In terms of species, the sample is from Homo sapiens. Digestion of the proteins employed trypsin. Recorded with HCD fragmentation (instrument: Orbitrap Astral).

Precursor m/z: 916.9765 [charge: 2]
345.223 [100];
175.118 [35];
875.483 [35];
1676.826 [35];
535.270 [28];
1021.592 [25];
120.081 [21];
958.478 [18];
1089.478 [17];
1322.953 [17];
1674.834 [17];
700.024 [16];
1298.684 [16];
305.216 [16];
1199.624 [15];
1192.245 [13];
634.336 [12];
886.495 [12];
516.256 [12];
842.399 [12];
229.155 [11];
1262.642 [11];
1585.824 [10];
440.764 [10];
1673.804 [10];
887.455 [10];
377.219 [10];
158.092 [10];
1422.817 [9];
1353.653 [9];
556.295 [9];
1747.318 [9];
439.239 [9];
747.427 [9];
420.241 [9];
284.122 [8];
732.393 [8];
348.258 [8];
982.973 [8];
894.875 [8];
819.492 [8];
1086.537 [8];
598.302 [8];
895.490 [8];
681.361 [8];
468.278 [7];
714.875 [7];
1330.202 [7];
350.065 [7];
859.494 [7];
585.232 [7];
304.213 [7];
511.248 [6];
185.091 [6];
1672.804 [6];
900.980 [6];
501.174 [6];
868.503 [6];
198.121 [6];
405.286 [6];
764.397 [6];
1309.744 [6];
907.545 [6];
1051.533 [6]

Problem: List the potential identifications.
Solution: {"(tmtpro)-DDVIQIC(cam)GPADGIR": "very strong, 99%"}

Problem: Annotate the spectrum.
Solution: 158.092 is y1-NH3; 175.118 is y1; 284.122 is PAD internal; 305.216 is intact tag; 345.223 is y3; 420.241 is b1; 535.270 is b2; 634.336 is b3; 747.427 is b4; 875.483 is b5; 958.478 is y9; 1086.537 is y10; 1199.624 is y11; 1298.684 is y12

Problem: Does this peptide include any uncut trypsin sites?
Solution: There are none.